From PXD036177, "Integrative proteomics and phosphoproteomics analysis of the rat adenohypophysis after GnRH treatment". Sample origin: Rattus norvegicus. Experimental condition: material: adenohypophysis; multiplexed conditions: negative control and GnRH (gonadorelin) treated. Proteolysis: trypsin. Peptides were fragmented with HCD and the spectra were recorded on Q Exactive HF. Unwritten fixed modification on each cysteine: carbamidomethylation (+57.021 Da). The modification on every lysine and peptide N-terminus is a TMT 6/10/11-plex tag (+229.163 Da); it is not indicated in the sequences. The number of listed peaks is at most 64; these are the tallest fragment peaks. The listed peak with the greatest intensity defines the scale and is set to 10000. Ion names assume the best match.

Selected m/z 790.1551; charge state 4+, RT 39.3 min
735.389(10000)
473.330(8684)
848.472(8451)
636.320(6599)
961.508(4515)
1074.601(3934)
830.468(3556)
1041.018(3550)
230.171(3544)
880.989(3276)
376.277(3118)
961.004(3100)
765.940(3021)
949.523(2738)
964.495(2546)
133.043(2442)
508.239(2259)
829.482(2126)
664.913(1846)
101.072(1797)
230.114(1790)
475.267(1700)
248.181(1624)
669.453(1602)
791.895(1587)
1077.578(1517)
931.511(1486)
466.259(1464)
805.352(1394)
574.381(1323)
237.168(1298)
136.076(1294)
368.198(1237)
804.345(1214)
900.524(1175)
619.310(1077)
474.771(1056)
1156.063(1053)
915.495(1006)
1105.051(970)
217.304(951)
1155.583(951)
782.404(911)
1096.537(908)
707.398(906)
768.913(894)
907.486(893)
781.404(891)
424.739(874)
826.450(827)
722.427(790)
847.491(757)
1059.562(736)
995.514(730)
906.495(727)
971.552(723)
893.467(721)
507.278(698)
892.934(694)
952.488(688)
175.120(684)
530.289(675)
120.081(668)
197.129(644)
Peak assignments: no assignments
Ranked matches: no reliable match
Observed mass: 3156.591 Da